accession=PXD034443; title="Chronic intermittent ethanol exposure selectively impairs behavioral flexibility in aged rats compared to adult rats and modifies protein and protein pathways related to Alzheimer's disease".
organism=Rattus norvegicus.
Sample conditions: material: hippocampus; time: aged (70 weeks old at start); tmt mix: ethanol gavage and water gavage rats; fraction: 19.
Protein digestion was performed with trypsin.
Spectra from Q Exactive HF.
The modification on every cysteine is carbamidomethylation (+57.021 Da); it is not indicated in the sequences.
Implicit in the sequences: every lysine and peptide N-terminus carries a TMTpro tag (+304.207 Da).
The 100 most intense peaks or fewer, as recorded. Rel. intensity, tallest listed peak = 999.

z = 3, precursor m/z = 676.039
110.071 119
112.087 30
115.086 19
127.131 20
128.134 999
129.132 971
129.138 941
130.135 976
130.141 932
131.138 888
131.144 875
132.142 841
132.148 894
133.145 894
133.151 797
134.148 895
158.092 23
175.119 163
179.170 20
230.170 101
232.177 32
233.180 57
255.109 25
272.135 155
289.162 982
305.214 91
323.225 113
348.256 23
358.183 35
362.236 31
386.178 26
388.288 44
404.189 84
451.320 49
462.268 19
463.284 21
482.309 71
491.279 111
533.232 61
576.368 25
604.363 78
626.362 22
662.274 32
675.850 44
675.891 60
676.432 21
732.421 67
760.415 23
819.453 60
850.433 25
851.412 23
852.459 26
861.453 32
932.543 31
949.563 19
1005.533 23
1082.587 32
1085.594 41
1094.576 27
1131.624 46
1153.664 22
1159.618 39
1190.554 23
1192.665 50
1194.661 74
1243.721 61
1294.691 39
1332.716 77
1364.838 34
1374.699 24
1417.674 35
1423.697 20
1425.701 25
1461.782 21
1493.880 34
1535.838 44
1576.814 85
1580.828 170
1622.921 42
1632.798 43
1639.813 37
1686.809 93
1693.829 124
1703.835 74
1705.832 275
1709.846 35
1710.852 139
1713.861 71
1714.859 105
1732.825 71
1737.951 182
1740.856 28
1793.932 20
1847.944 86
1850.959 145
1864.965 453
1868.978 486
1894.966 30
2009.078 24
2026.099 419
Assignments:
175.119  y1
289.162  y2
404.189  y3
533.232  y4
662.274  y5
1094.576  y6
1294.691  y8
1535.838  y10
362.236  b1
491.279  b2
604.363  b3
732.421  b4
819.453  b5
932.543  b6
1364.838  b7
1493.880  b8
1622.921  b9
1737.951  b10
158.092  y1-NH3
272.135  y2-NH3
386.178  y3-H2O
463.284  a2
576.368  a3
2026.099  precursor
112.087  immonium R-NH3
305.214  whole tag
127.131  tag reporter
128.134  tag reporter
129.132  tag reporter
129.138  tag reporter
130.135  tag reporter
130.141  tag reporter
131.138  tag reporter
131.144  tag reporter
132.142  tag reporter
132.148  tag reporter
133.145  tag reporter
133.151  tag reporter
134.148  tag reporter
Interpretation: GEIQSLKEEN[Deamidated]NR, secure, 99%
PTMs: deamidation on N10
Theoretical neutral mass: 2025.0988 Da
Matched intensity: 77%
Bonds covered: 11 of 11
Protein's organism: Rattus norvegicus
Order taken from the database: none